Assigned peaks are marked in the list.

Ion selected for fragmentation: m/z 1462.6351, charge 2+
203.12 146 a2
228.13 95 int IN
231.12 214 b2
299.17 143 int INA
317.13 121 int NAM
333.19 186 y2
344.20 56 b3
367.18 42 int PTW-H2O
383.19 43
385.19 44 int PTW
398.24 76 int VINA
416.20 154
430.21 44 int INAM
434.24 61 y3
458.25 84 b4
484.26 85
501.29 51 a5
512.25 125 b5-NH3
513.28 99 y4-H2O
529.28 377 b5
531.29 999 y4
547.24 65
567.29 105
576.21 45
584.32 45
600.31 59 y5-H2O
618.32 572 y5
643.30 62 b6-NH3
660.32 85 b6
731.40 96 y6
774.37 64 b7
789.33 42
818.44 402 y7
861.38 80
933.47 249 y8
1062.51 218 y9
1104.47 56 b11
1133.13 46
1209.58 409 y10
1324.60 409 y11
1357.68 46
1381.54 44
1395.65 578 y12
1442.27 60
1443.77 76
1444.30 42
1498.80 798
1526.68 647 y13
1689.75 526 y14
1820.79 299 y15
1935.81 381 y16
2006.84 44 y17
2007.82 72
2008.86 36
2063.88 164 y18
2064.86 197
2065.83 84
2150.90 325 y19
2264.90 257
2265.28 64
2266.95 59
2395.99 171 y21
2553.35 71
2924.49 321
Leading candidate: MVINAMNSGADMYMADFEDSLSPTWK
Probability correct: 99%
Alternatives: none
Modifications: none | Formula: C126H190N30O42S4 | Monoisotopic mass: 2923.2537 Da | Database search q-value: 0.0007 | Protein match: Malate synthase (NEMVEDRAFT_v1g160432, A7RM90) | Protein's organism: Nematostella vectensis

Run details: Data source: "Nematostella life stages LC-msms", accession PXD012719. The origin of the sample is Nematostella vectensis. Enzymatic digestion was performed using trypsin. Data acquired on Q Exactive. Where isotope peaks gave a fragment's charge, it was converted to its singly charged m/z.